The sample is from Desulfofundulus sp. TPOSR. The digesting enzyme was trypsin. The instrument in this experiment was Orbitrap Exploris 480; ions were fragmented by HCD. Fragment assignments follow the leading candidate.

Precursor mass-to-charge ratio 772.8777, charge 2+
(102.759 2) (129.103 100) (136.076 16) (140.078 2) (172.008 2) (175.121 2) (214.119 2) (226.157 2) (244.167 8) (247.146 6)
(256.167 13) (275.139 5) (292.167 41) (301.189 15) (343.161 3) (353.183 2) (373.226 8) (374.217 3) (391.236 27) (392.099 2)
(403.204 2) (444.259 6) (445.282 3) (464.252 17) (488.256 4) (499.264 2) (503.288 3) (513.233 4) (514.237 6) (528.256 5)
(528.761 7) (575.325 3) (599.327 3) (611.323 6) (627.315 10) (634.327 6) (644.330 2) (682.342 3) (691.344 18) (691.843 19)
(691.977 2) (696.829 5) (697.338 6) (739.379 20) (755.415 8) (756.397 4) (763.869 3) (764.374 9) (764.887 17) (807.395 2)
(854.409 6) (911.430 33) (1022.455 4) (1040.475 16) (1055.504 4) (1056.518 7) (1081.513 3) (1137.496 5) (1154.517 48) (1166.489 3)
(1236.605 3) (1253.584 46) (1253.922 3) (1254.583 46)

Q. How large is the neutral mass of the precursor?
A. 1543.741 Da [(m/z − 1.00728) × 2].

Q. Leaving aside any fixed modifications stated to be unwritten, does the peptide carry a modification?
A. No, nothing to report.

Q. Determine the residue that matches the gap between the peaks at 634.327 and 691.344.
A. The peaks are 57.017 apart, matching glycine (G) with residue mass 57.021.

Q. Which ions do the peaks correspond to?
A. 244.17 = y2 +PK, 301.19 = y3 +G, 464.25 = y4 +Y, 611.32 = y5 +F, 739.38 = y7 +GA, 854.41 = y8 +D, 911.43 = y9 +G, 1040.48 = y10 +E, 1154.52 = y11 +N, 1253.58 = y12 +V, 292.17 = b2 +YK, 391.24 = b3 +V, 634.33 = b5 +NE, 691.34 = b6 +G, 129.10 = y1-H2O, 226.16 = y2-H2O, 1022.46 = y10-H2O, 1137.50 = y11-NH3, 682.34 = y13-H2O²⁺, 275.14 = b2-NH3, 373.23 = b3-H2O, 488.26 = b4-NH3, 763.87 = parent-H2O²⁺, 214.12 = VN internal, 343.16 = VNE internal, 136.08 = imm Y, 1254.58 = y12+i

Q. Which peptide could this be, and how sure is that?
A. YKVNEGDGAFYGPK (firm, 99%)

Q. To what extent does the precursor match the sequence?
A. The theoretical m/z is 772.8726, which gives an error of +6.6 ppm.

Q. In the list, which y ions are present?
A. y2, y3, y4, y5, y7, y8, y9, y10, y11 and y12.

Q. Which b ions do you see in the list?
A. b2, b3, b5 and b6.

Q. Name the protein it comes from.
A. Threonine--tRNA ligase (thrS, A0A6N7IS97, Desulfofundulus thermobenzoicus), residues 450 to 463; the same sequence is also encoded elsewhere (other genes: 1).